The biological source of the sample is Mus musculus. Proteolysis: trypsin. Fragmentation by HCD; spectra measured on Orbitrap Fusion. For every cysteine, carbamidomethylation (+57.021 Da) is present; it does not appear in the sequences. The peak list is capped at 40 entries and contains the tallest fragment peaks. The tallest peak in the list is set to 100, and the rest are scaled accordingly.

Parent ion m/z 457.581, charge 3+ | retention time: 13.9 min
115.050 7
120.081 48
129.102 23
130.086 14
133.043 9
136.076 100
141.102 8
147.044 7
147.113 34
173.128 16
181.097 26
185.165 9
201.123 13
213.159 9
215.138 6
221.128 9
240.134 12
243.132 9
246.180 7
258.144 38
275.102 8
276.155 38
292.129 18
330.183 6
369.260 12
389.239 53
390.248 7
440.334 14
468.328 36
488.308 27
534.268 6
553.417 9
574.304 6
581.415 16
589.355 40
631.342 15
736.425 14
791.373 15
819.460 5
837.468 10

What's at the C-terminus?
Lysine (K)

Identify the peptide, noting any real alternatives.
YQK[GG]TFTVIEK
Confidence: 99%

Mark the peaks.
120.081 is imm F, 129.102 is y(1)-18, 130.086 is y(1)-17, 136.076 is imm Y, 147.113 is y(1), 173.128 is int(TV-28), 185.165 is int(VI-28), 201.123 is int(TV), 213.159 is int(VI), 215.138 is int(IE-28), 243.132 is int(IE), 258.144 is y(2)-18, 275.102 is b(2)-17, 276.155 is y(2), 292.129 is b(2), 389.239 is y(3), 488.308 is y(4), 534.268 is b(3), 589.355 is y(5), 736.425 is y(6), 819.460 is y(7)-18, 837.468 is y(7)

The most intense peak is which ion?
m/z 136.076 is due to imm Y, that is, the immonium ion of tyrosine.